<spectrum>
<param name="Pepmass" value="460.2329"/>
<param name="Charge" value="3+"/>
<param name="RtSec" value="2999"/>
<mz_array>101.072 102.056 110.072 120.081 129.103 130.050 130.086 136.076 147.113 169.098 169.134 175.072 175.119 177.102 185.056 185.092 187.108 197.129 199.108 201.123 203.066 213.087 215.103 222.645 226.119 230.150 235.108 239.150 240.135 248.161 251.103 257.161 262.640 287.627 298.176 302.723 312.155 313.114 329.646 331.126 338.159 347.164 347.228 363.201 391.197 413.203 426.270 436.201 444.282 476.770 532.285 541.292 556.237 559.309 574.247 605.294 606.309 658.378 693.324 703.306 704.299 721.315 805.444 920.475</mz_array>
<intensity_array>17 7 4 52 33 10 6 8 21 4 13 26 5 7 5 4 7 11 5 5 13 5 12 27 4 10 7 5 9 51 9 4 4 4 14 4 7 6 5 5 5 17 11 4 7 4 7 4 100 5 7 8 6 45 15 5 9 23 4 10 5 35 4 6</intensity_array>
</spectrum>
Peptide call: DSQKN[+0.9840]FVDPVTK - almost certain, 99%
Molecular formula: C60H95N15O22
Calculated mass: 1377.6776 Da
Error: -0.5 ppm
Bonds covered: 10 of 11
Order taken from the database: D1-S2
Annotation:
mz,ion
147.113,y1 +K
248.161,y2 +T
347.228,y3 +V
444.282,y4 +P
222.645,y4^2
559.309,y5 +D
658.378,y6 +V
805.444,y7 +F
920.475,y8 +N[+0.9840]
203.066,b2 +DS
331.126,b3 +Q
574.247,b5 +KN[+0.9840]
287.627,b5^2
721.315,b6 +F
129.103,y1-H2O
130.086,y1-NH3
230.150,y2-H2O
426.270,y4-H2O
185.056,b2-H2O
313.114,b3-H2O
556.237,b5-H2O
703.306,b6-H2O
175.072,a2
693.324,a6
169.134,PV-CO internal
185.092,DP-CO internal
187.108,VD-CO internal
197.129,PV internal
201.123,VT internal
213.087,DP internal
215.103,VD internal
257.161,QK internal
298.176,PVT internal
312.155,VDP internal
391.197,KN[+0.9840]F internal
413.203,DPVT internal
101.072,imm(Q)
120.081,imm(F)

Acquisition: The biological source of the sample is Homo sapiens. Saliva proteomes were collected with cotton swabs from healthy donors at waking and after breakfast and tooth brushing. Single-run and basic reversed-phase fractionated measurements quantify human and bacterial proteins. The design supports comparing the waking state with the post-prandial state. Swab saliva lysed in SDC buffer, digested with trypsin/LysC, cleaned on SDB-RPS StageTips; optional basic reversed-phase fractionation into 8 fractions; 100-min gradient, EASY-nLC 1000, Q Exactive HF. Enzyme used for proteolysis: trypsin. Fragmented using HCD.